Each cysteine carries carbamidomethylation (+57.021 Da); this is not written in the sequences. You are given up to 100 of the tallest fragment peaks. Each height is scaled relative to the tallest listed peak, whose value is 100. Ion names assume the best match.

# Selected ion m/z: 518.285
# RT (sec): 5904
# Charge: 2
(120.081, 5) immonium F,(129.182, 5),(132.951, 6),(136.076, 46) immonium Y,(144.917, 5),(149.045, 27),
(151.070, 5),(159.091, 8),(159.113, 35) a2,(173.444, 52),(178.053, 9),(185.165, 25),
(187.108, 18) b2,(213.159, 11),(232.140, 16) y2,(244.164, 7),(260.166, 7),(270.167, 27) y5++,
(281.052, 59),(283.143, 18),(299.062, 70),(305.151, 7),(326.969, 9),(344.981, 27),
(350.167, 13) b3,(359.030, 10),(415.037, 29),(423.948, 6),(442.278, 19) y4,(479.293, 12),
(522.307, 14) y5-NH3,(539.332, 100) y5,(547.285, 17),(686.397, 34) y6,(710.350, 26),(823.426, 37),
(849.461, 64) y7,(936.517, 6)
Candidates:
  SVYFPPIGR (99%)
Mods: none; Calculated monoisotopic mass: 1034.5549 Da; Observed mass: 1034.555 Da
Further peaks fit a co-eluting peptide: VLLYSLDGR/2 at m/z 518.30, with b2 at 213.159 | y5 at 547.285 | y6 at 710.350 | y7 at 823.426 | y8 at 936.517

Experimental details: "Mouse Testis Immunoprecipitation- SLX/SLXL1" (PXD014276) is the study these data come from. The sample derives from Mus musculus. Digestion: trypsin. Fragmentation technique: HCD.